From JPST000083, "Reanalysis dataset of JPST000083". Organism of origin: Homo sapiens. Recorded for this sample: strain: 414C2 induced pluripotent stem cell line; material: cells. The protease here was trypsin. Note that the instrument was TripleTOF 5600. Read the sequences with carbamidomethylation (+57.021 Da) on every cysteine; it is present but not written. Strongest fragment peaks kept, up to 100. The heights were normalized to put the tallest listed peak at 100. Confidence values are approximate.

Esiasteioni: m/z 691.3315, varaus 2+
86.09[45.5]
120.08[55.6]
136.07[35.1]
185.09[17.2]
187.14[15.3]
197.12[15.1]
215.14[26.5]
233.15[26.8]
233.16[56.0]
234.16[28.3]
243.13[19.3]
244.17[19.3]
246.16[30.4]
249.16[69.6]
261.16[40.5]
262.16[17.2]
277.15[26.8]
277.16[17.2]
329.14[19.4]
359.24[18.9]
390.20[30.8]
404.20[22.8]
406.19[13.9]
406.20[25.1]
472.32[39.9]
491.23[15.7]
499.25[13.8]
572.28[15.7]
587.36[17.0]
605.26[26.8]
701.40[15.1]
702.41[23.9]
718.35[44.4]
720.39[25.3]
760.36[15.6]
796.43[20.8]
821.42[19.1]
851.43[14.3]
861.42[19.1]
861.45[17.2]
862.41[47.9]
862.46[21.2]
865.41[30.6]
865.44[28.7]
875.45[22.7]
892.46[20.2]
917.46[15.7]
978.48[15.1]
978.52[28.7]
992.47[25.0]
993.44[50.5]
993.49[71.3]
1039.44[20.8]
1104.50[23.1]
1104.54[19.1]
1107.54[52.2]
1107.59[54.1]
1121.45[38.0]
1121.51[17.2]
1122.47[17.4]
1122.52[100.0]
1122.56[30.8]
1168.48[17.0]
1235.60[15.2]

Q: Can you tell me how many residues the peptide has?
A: Residue count: 11.

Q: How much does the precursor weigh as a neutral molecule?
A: Evaluating 2 × (m/z − 1.00728) gives 1380.648 Da.

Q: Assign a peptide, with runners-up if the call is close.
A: FLEMCNDLLAR (99%)

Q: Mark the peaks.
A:
246.16 → y2
359.24 → y3
472.32 → y4
701.40 → y6
861.42 → y7
992.47 → y8
1121.51 → y9
261.16 → b2
233.16 → a2
120.08 → Imm-F

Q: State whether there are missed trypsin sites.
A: There are none.